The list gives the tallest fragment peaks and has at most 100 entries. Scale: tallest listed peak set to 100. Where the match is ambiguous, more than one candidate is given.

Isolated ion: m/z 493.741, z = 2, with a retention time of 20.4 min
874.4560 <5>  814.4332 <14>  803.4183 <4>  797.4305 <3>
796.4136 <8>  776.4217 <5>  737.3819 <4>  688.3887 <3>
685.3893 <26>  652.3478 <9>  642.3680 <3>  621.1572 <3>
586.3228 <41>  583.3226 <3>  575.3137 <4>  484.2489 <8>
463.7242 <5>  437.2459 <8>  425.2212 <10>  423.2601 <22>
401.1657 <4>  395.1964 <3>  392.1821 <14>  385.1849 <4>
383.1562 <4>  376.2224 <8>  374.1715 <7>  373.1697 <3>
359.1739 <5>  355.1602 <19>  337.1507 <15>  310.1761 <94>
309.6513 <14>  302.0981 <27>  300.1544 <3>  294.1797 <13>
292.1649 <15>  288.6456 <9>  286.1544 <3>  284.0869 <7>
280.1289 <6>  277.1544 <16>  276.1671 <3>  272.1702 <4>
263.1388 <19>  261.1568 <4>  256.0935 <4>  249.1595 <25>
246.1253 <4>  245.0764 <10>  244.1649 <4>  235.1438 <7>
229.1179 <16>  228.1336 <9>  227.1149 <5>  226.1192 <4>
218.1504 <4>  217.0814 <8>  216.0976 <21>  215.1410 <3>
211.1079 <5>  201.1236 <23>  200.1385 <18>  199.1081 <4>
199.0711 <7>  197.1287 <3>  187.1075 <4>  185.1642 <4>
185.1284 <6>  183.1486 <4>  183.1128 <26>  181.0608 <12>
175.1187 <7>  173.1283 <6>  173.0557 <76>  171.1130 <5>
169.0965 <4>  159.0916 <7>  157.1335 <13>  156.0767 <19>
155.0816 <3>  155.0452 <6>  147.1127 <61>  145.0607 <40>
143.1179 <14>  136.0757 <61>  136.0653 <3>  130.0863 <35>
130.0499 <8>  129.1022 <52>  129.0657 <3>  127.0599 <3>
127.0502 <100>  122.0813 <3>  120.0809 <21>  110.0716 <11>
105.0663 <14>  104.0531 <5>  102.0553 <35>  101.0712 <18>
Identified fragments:
* 147.1127 = y1 +K
* 310.1761 = y2 +Y
* 423.2601 = y3 +I
* 586.3228 = y4 +Y
* 685.3893 = y5 +V
* 814.4332 = y6 +Q(+0.98)
* 173.0557 = b2 +GD
* 302.0981 = b3 +Q(+0.98)
* 401.1657 = b4 +V
* 129.1022 = y1-H2O
* 130.0863 = y1-NH3
* 292.1649 = y2-H2O
* 155.0452 = b2-H2O
* 284.0869 = b3-H2O
* 383.1562 = b4-H2O
* 145.0607 = a2
* 373.1697 = a4
* 376.2224 = VYI internal
* 392.1821 = Q(+0.98)VY internal
* 136.0757 = imm(Y)
Top hit: GDQ(+0.98)VYIYK (confidence 0.90)
Backbone bonds with an ion: 6 of 7
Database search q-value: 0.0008
Protein: Hemopexin (hpxb, A0A1S3MVQ2)
Observed mass: 985.467 Da
Order not fixed by the main ion series: G1-D2

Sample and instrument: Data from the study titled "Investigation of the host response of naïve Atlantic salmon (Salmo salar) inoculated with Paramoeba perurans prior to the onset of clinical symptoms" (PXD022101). The sample is from Salmo salar. Conditions of this sample: material: blood serum. Digest: trypsin. For these measurements the instrument was Q Exactive and fragmentation was done by HCD.